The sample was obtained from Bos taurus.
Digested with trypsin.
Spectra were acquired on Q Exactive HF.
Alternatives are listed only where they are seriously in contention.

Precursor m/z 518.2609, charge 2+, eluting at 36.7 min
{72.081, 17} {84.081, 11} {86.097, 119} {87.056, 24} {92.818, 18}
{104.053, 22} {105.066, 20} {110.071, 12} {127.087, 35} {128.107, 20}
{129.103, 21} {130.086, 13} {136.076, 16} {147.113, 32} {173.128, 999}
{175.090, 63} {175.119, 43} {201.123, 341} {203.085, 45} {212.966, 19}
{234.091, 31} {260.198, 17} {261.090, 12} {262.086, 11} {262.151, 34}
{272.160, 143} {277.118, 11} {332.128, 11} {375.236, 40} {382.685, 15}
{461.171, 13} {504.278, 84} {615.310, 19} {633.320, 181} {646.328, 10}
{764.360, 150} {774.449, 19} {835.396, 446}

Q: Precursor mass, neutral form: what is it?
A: 1034.507 Da = 2 × (m/z − 1.00728).

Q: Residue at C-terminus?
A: Arginine, R.

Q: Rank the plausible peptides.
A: SIAMEEISR
Confidence: 0.99

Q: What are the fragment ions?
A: 175.12 y1, 262.15 y2, 375.24 y3, 504.28 y4, 633.32 y5, 764.36 y6, 382.69 y6(2+), 835.40 y7, 201.12 b2, 272.16 b3, 615.31 y5-H2O, 173.13 a2, 175.09 internal AM-CO, 203.09 internal AM, 261.09 internal ME, 332.13 internal AME, 461.17 internal AMEE, 86.10 immonium L/I, 104.05 immonium M

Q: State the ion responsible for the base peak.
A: What appears at m/z 173.128 is a2, namely the first 2 residues (SI), charge 1+, minus CO.

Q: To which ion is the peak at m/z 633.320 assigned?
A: It is y5 at m/z 633.320: the last 5 residues (EEISR), charge 1+.